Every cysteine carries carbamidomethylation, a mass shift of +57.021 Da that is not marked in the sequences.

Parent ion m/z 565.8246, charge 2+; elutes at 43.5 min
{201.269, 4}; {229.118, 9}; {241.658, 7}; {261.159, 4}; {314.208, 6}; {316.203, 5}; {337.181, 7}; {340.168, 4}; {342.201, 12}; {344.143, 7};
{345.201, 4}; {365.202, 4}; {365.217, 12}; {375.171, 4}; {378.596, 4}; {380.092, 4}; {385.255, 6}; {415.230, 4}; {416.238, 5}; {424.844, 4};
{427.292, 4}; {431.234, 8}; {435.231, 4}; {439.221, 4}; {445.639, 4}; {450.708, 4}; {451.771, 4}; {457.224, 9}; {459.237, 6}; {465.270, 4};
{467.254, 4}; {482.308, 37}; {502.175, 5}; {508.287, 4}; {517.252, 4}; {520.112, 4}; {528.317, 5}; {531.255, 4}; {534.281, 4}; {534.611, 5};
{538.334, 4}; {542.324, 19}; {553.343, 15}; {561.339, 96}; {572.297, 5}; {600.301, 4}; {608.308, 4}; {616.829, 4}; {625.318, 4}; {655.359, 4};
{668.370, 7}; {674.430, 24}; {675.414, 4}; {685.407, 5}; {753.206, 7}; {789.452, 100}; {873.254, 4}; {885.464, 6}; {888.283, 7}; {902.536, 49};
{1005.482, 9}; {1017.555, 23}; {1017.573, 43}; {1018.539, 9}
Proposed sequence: LDIDIPVFAK
Estimated probability: 0.99
Precursor mass error: -3.2 ppm; Matched intensity: 51%; From protein: Probable glycine dehydrogenase (decarboxylating) subunit 1 (gcvPA, B8H4V4); Protein positions: 431-440; Organism: Caulobacter vibrioides; Order taken from the database: P6-V7, F8-K10
Fragment assignments:
{201.269, 4} unassigned; {229.118, 9} b2; {241.658, 7} unassigned; {261.159, 4} unassigned; {314.208, 6} a3; {316.203, 5} unassigned; {337.181, 7} unassigned; {340.168, 4} unassigned; {342.201, 12} b3; {344.143, 7} int(DID);
{345.201, 4} unassigned; {365.202, 4} unassigned; {365.217, 12} y3; {375.171, 4} unassigned; {378.596, 4} unassigned; {380.092, 4} unassigned; {385.255, 6} unassigned; {415.230, 4} int(PVFA); {416.238, 5} unassigned; {424.844, 4} unassigned;
{427.292, 4} unassigned; {431.234, 8} unassigned; {435.231, 4} unassigned; {439.221, 4} b4-H2O; {445.639, 4} unassigned; {450.708, 4} unassigned; {451.771, 4} y8++; {457.224, 9} b4; {459.237, 6} unassigned; {465.270, 4} unassigned;
{467.254, 4} unassigned; {482.308, 37} unassigned; {502.175, 5} unassigned; {508.287, 4} unassigned; {517.252, 4} unassigned; {520.112, 4} unassigned; {528.317, 5} unassigned; {531.255, 4} unassigned; {534.281, 4} unassigned; {534.611, 5} unassigned;
{538.334, 4} unassigned; {542.324, 19} unassigned; {553.343, 15} unassigned; {561.339, 96} y5; {572.297, 5} unassigned; {600.301, 4} unassigned; {608.308, 4} unassigned; {616.829, 4} unassigned; {625.318, 4} unassigned; {655.359, 4} unassigned;
{668.370, 7} unassigned; {674.430, 24} y6; {675.414, 4} unassigned; {685.407, 5} unassigned; {753.206, 7} unassigned; {789.452, 100} y7; {873.254, 4} unassigned; {885.464, 6} unassigned; {888.283, 7} unassigned; {902.536, 49} y8;
{1005.482, 9} unassigned; {1017.555, 23} y9; {1017.573, 43} unassigned; {1018.539, 9} unassigned

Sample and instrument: Sample: Caulobacter vibrioides NA1000. The study examines how Caulobacter vibrioides delivers copper to its aa3-type and cbb3-type cytochrome c oxidases, including the roles of the FixI ATPase, the PccA chaperone, CtaG and the outer membrane receptor TccA. Label-free proteomics compared whole-cell proteomes of wild type and Cu-trafficking or oxidase mutants, and of cells grown aerobically or microaerobically in PYE medium. Conditions of this sample: strain: NA1000; material: whole cells. Proteolytic enzyme: trypsin. Which instrument? timsTOF Pro.